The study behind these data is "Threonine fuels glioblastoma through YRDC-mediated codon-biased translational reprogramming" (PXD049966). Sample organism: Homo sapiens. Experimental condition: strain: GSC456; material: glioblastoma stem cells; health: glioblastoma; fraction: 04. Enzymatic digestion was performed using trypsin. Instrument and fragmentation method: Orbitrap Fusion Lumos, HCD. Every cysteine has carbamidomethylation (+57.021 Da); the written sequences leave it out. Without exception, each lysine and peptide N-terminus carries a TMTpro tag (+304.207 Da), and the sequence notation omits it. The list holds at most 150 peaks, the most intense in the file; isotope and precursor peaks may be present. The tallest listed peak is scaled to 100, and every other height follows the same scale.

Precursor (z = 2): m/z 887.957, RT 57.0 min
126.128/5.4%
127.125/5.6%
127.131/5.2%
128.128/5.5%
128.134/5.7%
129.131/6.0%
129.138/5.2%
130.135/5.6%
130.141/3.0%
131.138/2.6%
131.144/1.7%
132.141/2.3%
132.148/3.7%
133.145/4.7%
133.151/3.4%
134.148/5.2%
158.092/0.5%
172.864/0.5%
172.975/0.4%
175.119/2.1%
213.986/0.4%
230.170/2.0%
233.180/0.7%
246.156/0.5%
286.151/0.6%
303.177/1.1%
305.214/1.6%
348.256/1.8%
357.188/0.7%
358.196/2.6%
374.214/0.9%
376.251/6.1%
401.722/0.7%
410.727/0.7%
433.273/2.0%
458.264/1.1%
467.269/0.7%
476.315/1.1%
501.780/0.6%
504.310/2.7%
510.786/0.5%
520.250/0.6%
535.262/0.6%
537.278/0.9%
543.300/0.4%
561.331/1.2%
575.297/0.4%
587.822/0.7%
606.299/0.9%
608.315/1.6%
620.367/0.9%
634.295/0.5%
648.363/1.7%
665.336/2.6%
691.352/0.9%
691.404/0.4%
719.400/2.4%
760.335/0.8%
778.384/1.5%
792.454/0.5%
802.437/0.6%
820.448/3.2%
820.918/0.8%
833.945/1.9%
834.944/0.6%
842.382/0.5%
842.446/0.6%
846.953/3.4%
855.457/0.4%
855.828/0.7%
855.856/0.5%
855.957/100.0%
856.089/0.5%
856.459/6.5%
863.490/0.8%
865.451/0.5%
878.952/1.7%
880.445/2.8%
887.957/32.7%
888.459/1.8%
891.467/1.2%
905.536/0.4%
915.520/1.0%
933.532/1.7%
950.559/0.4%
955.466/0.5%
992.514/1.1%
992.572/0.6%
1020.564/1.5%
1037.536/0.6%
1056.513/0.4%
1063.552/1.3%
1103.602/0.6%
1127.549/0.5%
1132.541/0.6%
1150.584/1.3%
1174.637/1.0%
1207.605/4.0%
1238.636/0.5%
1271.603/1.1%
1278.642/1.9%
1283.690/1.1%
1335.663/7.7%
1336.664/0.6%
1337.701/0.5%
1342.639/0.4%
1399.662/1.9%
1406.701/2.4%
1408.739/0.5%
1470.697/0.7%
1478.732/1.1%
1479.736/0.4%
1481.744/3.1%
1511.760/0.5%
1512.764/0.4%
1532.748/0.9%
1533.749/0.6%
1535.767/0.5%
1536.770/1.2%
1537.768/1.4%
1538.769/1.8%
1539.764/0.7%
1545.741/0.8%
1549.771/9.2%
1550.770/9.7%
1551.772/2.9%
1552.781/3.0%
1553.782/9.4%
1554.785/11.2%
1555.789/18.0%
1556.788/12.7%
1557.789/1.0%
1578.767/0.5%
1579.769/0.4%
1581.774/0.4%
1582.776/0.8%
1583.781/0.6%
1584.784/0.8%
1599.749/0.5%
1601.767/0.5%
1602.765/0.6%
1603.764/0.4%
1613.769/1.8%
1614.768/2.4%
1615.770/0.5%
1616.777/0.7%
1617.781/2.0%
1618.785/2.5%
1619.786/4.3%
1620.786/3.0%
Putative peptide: AGAGSATLSM[Oxidation]AYAGAR (probable, 90%)
Chemical formula: C68[13C]7H124N20[15N]2O25S
Theoretical neutral mass: 1773.9004 Da
Explained intensity: 66%
Bonds covered: 15 of 15
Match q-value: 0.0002
Measured neutral mass: 1773.899 Da
Residues the ladder does not order: none
Fragment matches: 126.128 -> tag reporter | 127.125 -> tag reporter | 127.131 -> tag reporter | 128.128 -> tag reporter | 128.134 -> tag reporter | 129.131 -> tag reporter | 129.138 -> tag reporter | 130.135 -> tag reporter | 130.141 -> tag reporter | 131.138 -> tag reporter | 131.144 -> tag reporter | 132.141 -> tag reporter | 132.148 -> tag reporter | 133.145 -> tag reporter | 133.151 -> tag reporter | 134.148 -> tag reporter | 158.092 -> y1-NH3 | 175.119 -> y1 | 246.156 -> y2 | 286.151 -> y3-NH3 | 303.177 -> y3 | 305.214 -> cleaved tag | 348.256 -> a1 | 357.188 -> y4-NH3 | 374.214 -> y4 | 376.251 -> b1 | 433.273 -> b2 | 476.315 -> a3 | 504.310 -> b3 | 520.250 -> y5-NH3 | 537.278 -> y5 | 561.331 -> b4 | 608.315 -> y6 | 620.367 -> a5 | 648.363 -> b5 | 691.352 -> y7-CH4SO | 691.404 -> a6 | 719.400 -> b6 | 778.384 -> y8-CH4SO | 792.454 -> a7 | 802.437 -> b7-H2O | 820.448 -> b7 | 842.382 -> y8 | 855.957 -> p-CH4SO++ | 856.459 -> p-CH4SO++ 13C | 878.952 -> p-H2O++ | 887.957 -> p++ | 888.459 -> p++ 13C | 891.467 -> y9-CH4SO | 905.536 -> a8 | 915.520 -> b8-H2O | 933.532 -> b8 | 955.466 -> y9 | 992.514 -> y10-CH4SO | 992.572 -> a9 | 1020.564 -> b9 | 1056.513 -> y10 | 1063.552 -> y11-CH4SO | 1103.602 -> b10-CH4SO | 1127.549 -> y11 | 1150.584 -> y12-CH4SO | 1174.637 -> b11-CH4SO | 1207.605 -> y13-CH4SO | 1238.636 -> b11 | 1271.603 -> y13 | 1278.642 -> y14-CH4SO | 1335.663 -> y15-CH4SO | 1336.664 -> y15-CH4SO 13C | 1337.701 -> b12-CH4SO | 1342.639 -> y14 | 1399.662 -> y15 | 1408.739 -> b13-CH4SO | 1511.760 -> b14-H2O | 1512.764 -> b14-H2O 13C | 1582.776 -> b15-H2O | 1583.781 -> b15-H2O 13C | 1584.784 -> b15-H2O 13C2